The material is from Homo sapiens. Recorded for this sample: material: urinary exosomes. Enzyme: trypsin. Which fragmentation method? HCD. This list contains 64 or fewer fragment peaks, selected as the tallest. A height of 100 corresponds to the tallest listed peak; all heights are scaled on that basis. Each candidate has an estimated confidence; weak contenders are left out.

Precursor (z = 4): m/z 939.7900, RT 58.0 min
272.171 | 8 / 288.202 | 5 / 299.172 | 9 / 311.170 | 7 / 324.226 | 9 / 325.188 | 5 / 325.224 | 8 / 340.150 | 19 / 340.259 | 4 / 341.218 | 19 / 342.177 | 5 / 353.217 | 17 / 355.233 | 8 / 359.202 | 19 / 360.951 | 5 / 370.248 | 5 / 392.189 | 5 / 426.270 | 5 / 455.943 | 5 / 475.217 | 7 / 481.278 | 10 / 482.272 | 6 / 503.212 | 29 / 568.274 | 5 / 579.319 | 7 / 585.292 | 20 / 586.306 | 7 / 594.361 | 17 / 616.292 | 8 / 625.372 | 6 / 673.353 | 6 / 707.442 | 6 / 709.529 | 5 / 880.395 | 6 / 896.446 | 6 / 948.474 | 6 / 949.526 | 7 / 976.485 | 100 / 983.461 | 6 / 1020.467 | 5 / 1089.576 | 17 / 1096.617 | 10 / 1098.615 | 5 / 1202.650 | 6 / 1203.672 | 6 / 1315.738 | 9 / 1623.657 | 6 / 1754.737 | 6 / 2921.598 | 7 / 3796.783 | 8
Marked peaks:
272.171	y2
299.172	int LAN
324.226	int PIL
325.188	int GVPA
340.259	int ILL
341.218	b3
342.177	y3-17
353.217	int PAAL
355.233	int LQL
359.202	y3
426.270	int ALQL
481.278	int PAALQ
568.274	y5-17
585.292	y5
594.361	int PAALQL
625.372	b6
976.485	y8
1089.576	y9
1202.650	y10
1315.738	y11
Best match: NLLANVDGWPILLGLTGVPAALQLLLLPFFPESPR picked at isotope +1 - probable
PTMs: none
Formula: C180H284N42O45
Intensity explained: 57%
Backbone bonds with an ion: 9 of 34
From protein: Solute carrier family 2, facilitated glucose transporter member 5 (SLC2A5, P22732)
Residues: 184-218
Precursor neutral mass: 3755.131 Da (M+1 peak)
Residues whose order the peaks leave open: N1-L3, A4-V6, D7-L24, P28-F30, P31-E32, P34-R35